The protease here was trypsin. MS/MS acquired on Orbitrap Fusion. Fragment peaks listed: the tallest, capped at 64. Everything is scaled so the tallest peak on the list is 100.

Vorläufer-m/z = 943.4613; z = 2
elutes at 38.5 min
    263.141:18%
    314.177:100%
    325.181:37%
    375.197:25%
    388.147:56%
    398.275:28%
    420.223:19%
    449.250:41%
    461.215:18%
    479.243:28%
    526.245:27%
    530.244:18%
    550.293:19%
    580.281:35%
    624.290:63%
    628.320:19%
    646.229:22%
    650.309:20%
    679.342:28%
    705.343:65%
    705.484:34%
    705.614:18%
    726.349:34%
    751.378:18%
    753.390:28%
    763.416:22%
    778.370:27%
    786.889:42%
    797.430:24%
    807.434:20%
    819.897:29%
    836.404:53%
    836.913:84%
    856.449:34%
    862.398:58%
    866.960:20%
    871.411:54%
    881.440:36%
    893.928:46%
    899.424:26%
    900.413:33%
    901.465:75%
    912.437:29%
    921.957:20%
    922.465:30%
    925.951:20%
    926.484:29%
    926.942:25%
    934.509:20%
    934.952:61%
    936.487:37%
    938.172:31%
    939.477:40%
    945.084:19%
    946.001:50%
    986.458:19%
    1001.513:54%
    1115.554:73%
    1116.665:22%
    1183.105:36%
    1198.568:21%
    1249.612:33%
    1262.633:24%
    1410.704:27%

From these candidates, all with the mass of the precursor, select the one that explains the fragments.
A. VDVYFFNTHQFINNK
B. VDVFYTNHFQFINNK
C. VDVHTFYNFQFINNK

A = VDVYFFNTHQFINNK. Matched b and y ions by option: 11 for A, 7 for B and 6 for C.

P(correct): 0.99
Assigned peaks:
mz,ion
375.197,y3
624.290,b5
705.343,y11^2
763.416,y6
778.370,y12-NH3^2
786.889,y12^2
836.404,y13^2
836.913,y13^2 iso1
893.928,y14^2
934.952,precursor-NH3^2
986.458,b8
1001.513,y8
1115.554,y9
1262.633,y10